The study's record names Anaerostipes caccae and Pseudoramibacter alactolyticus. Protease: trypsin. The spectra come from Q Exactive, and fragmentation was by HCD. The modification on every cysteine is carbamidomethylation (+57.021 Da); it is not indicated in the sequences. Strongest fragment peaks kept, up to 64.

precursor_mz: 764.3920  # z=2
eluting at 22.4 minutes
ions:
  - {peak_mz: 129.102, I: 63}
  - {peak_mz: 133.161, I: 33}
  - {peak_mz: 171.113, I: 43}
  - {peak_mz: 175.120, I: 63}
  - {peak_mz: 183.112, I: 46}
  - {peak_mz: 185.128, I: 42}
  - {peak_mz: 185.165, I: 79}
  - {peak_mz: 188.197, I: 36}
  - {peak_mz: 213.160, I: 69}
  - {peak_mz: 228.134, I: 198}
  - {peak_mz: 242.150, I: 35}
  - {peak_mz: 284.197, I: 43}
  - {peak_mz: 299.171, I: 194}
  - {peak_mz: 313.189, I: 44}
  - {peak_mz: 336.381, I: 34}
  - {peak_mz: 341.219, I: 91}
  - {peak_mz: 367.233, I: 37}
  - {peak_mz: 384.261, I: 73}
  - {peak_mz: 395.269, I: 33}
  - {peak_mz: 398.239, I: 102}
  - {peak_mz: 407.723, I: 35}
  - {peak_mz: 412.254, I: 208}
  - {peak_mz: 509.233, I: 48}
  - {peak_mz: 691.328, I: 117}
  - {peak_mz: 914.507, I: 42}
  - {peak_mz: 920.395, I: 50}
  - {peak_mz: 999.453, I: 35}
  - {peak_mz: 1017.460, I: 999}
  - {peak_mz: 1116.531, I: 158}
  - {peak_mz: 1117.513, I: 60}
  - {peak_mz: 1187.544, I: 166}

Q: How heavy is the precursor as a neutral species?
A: 1526.769 Da, where the mass equals 2 times (m/z − 1.00728).

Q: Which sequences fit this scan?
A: {"GAVIAVPNDTTNEAR": "high"}

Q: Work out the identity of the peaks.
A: y1 = 175.120, y6 = 691.328, y8 = 920.395, y9 = 1017.460, y9^2 = 509.233, y10 = 1116.531, y11 = 1187.544, b3 = 228.134, b4 = 341.219, b5 = 412.254, y9-18 = 999.453, a5 = 384.261, internal AV = 171.113, internal IA = 185.128, internal VI-28 = 185.165, internal VI = 213.160, internal AVI = 284.197

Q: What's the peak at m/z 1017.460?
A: At m/z 1017.460 the ion is y9, which denotes the last 9 residues (PNDTTNEAR), charge 1+.

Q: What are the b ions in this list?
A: b3, b4 and b5.